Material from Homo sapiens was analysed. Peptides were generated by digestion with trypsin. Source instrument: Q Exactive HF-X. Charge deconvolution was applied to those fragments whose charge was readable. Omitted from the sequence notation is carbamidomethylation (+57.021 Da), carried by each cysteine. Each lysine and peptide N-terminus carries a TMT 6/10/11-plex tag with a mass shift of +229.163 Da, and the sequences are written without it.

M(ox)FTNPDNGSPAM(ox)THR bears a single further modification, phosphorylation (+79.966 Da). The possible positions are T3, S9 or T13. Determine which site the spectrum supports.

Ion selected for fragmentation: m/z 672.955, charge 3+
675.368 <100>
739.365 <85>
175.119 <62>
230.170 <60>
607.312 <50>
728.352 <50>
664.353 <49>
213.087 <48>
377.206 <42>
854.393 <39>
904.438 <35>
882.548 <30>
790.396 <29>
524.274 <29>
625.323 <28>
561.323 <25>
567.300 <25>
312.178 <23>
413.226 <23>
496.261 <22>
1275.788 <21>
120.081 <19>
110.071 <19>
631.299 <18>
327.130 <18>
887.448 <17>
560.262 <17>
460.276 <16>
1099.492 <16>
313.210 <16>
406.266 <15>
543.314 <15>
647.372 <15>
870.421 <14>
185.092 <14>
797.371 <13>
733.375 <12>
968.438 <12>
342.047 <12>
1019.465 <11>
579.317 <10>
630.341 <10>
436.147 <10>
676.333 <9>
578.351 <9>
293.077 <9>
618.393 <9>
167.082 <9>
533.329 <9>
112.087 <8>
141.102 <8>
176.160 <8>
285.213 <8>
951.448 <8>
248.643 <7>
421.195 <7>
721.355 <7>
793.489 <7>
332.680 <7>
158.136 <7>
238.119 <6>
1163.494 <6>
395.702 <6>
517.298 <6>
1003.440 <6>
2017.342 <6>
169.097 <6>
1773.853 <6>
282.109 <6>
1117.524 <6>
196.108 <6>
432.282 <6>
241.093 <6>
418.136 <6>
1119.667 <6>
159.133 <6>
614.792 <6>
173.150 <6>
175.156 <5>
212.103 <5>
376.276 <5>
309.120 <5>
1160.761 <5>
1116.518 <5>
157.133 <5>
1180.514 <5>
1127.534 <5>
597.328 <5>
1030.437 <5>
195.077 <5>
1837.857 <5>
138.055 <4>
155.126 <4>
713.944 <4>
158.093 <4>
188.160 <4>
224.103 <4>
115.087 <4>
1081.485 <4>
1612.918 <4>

y3+ at 413.226, y5+ at 631.299 and y6+ at 728.352: consistent with S9, not with T13. The assignment to S9 agrees with b3+ at 625.323, b4+ at 739.365 and b6+ at 951.448, while the assignment to T3 does not. The modification is assigned to S9: M(ox)FTNPDNGS(ph)PAM(ox)THR.

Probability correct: 99%
Peak assignments: imm(H) (110.071), imm(R-NH3) (112.087), imm(F) (120.081), y1-NH3+ (158.093), y1+ (175.119), cleaved tag (230.170), y2+ (312.178), internal-NPD (327.130), b1+ (377.206), y3+ (413.226), b2-CH4SO+ (460.276), y4-CH4SO+ (496.261), b2+ (524.274), y4+ (560.262), b3-CH4SO+ (561.323), y5-CH4SO+ (567.300), a3+ (597.328), b3-H2O+ (607.312), b3+ (625.323), y5+ (631.299), y6-CH4SO+ (664.353), b4-CH4SO+ (675.368), b4-H2O+ (721.355), y6+ (728.352), b4+ (739.365), y7-H3PO4+ (797.371), y8-H3PO4+ (854.393), b6-CH4SO+ (887.448), b6+ (951.448), y9-H3PO4+ (968.438), y11-H3PO4+ (1180.514)